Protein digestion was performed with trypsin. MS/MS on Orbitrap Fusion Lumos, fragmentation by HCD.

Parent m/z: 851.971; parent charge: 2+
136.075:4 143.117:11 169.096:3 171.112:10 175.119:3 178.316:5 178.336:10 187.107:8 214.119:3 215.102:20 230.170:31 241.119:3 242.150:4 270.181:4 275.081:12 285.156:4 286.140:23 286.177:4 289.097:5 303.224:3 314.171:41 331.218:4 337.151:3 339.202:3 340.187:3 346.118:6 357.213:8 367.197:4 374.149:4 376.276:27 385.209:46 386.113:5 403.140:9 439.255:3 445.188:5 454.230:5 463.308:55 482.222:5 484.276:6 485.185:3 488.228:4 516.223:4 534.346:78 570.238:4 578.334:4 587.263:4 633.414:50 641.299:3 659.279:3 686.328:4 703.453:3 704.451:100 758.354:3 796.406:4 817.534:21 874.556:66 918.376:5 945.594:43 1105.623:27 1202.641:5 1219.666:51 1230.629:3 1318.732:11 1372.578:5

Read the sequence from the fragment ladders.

The precursor ion (m/z 851.971, charge 2+) has a neutral mass of 1701.927 Da.

y ions in order from the C-terminus, measured from water plus a proton (19.018):
y1 376.276: +357.258 = K(+229.16)
y2 463.308: +87.032 = S
y3 534.346: +71.038 = A
y4 633.414: +99.068 = V
y5 704.451: +71.037 = A
y6 817.534: +113.083 = L/I
y7 874.556: +57.022 = G
y8 945.594: +71.038 = A
y9 1105.623: +160.029 = C(+57.02)
y10 1219.666: +114.043 = N
y11 1318.732: +99.066 = V
Difference between MH+ and the last y ion: 384.20 = residues left unassigned

b ions: N-terminus first, starting mass one proton (1.007):
b2 215.102: +214.095 = a gap that could be D + V
b3 314.171: +99.069 = V
b4 385.209: +71.038 = A
b5 484.276: +99.067 = V
b7 758.354: +274.078 = a gap that could be C(+57.02) + N

From these steps alone: [214.095 Da]VAVNC(cam)AGLAVASK(tmt). Read L as L or I.

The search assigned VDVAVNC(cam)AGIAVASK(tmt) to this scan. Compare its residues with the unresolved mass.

The gap of 214.095 is VD, calculated 214.095.
Whole peptide: calculated 1701.929 Da, measured 1701.927.

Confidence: secure
Peak identities: int VA-CO at 143.117 | int VA at 171.112 | a2 at 187.107 | int VN at 214.119 | b2 at 215.102 | cleaved tag at 230.170 | int AGI at 242.150 | int VAV at 270.181 | int NC(cam) at 275.081 | int AVN at 285.156 | int DVA at 286.140 | a3 at 286.177 | int C(cam)AG at 289.097 | b3 at 314.171 | int NC(cam)A at 346.118 | a4 at 357.213 | b4-H2O at 367.197 | int VNC(cam) at 374.149 | y1 at 376.276 | b4 at 385.209 | int NC(cam)AG at 403.140 | int AVNC(cam) at 445.188 | y2 at 463.308 | b5 at 484.276 | y3 at 534.346 | y4 at 633.414 | y5 at 704.451 | b7 at 758.354 | y6 at 817.534 | y7 at 874.556 | y8 at 945.594 | y9 at 1105.623 | y10-NH3 at 1202.641 | y10 at 1219.666 | y11 at 1318.732